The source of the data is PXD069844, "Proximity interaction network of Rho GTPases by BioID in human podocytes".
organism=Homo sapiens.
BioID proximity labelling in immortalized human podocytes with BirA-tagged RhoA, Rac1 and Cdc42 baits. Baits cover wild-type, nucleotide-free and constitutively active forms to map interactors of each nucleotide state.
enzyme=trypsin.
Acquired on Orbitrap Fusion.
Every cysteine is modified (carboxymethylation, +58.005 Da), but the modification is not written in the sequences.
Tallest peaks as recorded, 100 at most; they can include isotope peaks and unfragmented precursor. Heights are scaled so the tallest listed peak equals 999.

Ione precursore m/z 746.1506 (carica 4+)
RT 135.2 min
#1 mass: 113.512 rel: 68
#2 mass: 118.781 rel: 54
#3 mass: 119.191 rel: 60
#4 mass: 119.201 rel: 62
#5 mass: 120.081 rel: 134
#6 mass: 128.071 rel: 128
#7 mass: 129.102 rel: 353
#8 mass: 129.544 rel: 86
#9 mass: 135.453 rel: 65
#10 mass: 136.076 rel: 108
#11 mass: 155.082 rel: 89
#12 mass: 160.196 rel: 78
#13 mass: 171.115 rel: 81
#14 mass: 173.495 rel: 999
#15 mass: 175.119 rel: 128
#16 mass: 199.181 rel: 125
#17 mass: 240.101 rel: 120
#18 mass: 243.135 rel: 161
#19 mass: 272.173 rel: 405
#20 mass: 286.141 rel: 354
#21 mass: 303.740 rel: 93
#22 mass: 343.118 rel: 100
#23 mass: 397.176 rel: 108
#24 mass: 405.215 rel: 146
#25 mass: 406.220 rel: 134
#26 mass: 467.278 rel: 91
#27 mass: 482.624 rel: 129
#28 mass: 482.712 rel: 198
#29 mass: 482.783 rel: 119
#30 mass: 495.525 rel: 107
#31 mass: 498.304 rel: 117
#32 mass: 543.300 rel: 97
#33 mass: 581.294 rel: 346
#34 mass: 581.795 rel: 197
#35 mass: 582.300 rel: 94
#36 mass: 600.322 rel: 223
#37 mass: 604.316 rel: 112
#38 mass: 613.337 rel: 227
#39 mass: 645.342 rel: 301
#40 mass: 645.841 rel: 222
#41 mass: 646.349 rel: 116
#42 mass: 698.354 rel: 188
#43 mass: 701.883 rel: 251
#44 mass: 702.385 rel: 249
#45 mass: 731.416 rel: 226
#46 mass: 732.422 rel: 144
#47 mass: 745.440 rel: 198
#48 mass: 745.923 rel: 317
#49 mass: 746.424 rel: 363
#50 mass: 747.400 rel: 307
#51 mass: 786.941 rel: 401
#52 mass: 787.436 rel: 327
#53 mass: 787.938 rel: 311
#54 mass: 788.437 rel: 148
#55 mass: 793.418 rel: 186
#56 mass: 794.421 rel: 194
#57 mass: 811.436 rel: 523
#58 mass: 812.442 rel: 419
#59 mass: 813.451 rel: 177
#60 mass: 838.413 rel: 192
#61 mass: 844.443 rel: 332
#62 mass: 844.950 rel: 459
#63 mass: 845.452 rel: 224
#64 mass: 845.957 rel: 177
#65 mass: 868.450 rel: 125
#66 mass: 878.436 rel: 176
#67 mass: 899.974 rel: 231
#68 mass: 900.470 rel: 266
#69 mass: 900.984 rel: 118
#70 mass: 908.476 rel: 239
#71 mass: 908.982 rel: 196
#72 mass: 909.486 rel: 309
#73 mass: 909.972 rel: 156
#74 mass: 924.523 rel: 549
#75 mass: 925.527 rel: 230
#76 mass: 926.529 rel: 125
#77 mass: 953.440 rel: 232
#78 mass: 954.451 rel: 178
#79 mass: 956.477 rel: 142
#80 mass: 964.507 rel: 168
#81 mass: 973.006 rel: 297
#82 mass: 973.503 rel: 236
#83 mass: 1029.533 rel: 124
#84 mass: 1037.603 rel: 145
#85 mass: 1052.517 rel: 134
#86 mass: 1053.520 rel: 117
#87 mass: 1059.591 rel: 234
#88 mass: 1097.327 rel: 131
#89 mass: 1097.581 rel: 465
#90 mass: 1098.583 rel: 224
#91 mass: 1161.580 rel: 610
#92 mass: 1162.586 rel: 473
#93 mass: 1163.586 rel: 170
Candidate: GIDK[+27.9949]QGALLLEQDGIIKPWM[+15.9949]GGEISLR 55%; else [+27.9949]-GIDKQGALLLEQDGIIKPWM[+15.9949]GGEISLR 25%
The peaks do not settle the modification site.
Observed mass: 2980.573 Da
Annotated peaks (first sequence): y1 175.119, y7 731.416, y8 878.436, y10 1161.580, y10(2+) 581.294, y11(2+) 645.342, y12(2+) 701.883, y14(2+) 786.941, y15(2+) 844.443, y16(2+) 908.476, y17(2+) 973.006, y18(2+) 1029.533, b2 171.115, b3 286.141, b7 698.354, b8 811.436, b9 924.523, b10 1037.603, y10-CH4SO 1097.581, y16-NH3(2+) 899.974, y17-NH3(2+) 964.507, b8-H2O 793.418, b8-NH3 794.421, LE internal 243.135, y10(2+)+i 581.795, y10(2+)+2i 582.300, y11(2+)+i 645.841, y12(2+)+i 702.385, y7+i 732.422, y14(2+)+i 787.436, y14(2+)+2i 787.938, y14(2+)+3i 788.437, b8+i 812.442, b8+2i 813.451, y15(2+)+i 844.950, y15(2+)+2i 845.452, y15(2+)+3i 845.957, y16-NH3(2+)+i 900.470, y16(2+)+i 908.982, y16(2+)+2i 909.486, b9+i 925.527, b9+2i 926.529, y17(2+)+i 973.503, y10-CH4SO+i 1098.583, y10+i 1162.586, y10+2i 1163.586